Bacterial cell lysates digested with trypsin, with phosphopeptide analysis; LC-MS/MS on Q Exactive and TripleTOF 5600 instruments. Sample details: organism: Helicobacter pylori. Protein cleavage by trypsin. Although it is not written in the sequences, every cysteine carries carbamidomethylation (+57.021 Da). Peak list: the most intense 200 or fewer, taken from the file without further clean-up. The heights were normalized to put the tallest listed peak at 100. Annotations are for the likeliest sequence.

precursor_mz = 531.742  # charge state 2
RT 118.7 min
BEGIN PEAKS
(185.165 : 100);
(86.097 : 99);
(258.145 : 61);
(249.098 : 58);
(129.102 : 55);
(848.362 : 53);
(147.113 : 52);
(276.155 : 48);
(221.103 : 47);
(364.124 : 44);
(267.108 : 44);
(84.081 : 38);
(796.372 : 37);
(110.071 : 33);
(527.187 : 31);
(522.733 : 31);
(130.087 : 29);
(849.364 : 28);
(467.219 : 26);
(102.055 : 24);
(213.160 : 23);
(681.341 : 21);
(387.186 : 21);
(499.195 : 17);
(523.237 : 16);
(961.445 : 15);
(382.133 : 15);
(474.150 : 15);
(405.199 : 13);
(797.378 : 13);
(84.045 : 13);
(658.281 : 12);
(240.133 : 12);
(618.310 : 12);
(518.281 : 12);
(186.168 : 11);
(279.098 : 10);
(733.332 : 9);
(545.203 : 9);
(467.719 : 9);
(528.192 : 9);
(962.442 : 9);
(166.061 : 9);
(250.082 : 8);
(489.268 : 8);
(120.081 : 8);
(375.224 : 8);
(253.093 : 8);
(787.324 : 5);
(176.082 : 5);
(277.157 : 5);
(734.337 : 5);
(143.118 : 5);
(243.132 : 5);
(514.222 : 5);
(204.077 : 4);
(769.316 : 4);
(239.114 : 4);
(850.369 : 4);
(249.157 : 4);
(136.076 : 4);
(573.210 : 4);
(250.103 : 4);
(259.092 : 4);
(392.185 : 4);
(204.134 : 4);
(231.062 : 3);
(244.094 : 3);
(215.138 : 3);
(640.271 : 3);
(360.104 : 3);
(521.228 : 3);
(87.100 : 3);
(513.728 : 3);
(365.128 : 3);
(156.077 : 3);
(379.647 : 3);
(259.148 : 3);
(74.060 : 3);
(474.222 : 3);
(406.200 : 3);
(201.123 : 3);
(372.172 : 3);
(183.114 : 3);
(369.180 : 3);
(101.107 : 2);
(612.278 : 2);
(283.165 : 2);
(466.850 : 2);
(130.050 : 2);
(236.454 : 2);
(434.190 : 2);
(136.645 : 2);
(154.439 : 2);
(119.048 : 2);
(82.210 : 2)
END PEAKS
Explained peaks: y1 at 147.113, y2 at 276.155, y3 at 405.199, y4 at 518.281, y5 at 681.341, y6 at 796.372, y7++ at 467.219, b2 at 267.108, b3 at 382.133, b4 at 545.203, b5 at 658.281, b6 at 787.324, y1-H2O at 129.102, y1-NH3 at 130.087, y2-H2O at 258.145, y3-H2O at 387.186, b2-H2O at 249.098, b3-H2O at 364.124, b4-H2O at 527.187, b5-H2O at 640.271, b6-H2O at 769.316, a1 at 102.055, a2 at 239.114, prec-H2O++ at 522.733, internal LE-CO at 215.138, internal LE at 243.132, internal HD at 253.093, internal EE at 259.092, internal DY at 279.098, internal YLE at 406.200, immonium E-H2O at 84.045, immonium K-NH3 at 84.081, immonium L/I at 86.097, immonium K at 101.107, immonium H at 110.071, immonium Y at 136.076, immonium L/I 13C at 87.100, b2-H2O 13C at 250.103, y2-H2O 13C at 259.148, y2 13C at 277.157, b3-H2O 13C at 365.128, y7++ 13C at 467.719, prec-H2O++ 13C at 523.237, b4-H2O 13C at 528.192, y6 13C at 797.378
Leading candidate: EHDYLEEK
Confidence in the match: firm, 99%
Molecular formula: C46H67N11O18
Calculated mass: 1061.4666 Da
Backbone bonds with an ion: 7 of 7
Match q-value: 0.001
Protein: Helix-turn-helix domain-containing protein (EGM89_07365, A0AB74KKF0)
Residues: 101-108
Organism: Helicobacter pylori
Order not fixed by the main ion series: none